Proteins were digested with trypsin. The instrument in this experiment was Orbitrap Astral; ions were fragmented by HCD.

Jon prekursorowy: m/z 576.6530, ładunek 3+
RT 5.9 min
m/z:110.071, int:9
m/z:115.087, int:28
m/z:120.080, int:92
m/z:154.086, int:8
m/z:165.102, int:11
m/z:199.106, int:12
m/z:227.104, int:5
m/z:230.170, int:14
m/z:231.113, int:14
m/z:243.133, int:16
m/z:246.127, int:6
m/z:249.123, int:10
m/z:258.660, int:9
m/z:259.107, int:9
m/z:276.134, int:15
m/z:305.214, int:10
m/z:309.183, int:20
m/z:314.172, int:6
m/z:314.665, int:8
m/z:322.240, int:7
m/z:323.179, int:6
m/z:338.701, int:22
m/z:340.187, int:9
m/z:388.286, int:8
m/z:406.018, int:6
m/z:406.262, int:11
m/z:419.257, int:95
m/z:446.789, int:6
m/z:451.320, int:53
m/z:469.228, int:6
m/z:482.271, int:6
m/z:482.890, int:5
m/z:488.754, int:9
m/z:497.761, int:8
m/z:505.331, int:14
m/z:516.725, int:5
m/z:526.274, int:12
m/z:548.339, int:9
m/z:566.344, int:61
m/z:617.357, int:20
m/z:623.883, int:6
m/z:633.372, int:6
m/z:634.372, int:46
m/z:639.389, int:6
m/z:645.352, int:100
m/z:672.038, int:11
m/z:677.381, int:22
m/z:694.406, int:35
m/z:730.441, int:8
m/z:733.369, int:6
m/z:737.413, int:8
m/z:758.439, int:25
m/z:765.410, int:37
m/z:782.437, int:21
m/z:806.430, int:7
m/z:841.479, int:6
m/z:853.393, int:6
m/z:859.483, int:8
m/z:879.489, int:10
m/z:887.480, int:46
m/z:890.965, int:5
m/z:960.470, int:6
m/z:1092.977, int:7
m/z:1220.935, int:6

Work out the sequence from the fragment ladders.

The precursor is at m/z 576.6530, its charge is 3+, and its neutral mass is 1726.937 Da.

y series, read from the C-terminus, starting from water plus a proton (19.018):
y1 451.320: +432.302 = K(+304.21)
y2 566.344: +115.024 = D
y3 694.406: +128.062 = Q
y4 841.479: +147.073 = F
From the last y ion up to MH+: 886.47 = a gap that this step does not resolve

Beginning at a proton (1.007), read the b ions from the N-terminus:
b1 419.257: +418.250 = N with the terminal +304.21
b3 645.352: +226.095 = a gap (could be E + P, in either order)
b4 758.439: +113.087 = L/I
b5 887.480: +129.041 = E

These steps get as far as (tmtpro)-N[226.095 Da]LEFQDK(tmtpro), leaving the gaps open. L = Leu or Ile.

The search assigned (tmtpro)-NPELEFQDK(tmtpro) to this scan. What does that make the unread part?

The gap of 226.095 is PE, calculated 226.095.
The whole peptide comes to 1726.939 Da, against 1726.937 measured.

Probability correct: 99%
Ions assigned: 451.320 = y1 +K(tmtpro) | 566.344 = y2 +D | 694.406 = y3 +Q | 841.479 = y4 +F | 419.257 = b1 +(tmtpro)-N | 645.352 = b3 +PE | 758.439 = b4 +L | 887.480 = b5 +E | 548.339 = y2-H2O | 677.381 = y3-NH3 | 338.701 = y3-H2O^2 | 617.357 = a3 | 730.441 = a4 | 859.483 = a5 | 199.106 = internal-PE-CO | 227.104 = internal-PE | 243.133 = internal-EL | 276.134 = internal-FQ | 340.187 = internal-PEL | 469.228 = internal-PELE | 120.080 = imm(F) | 305.214 = whole tag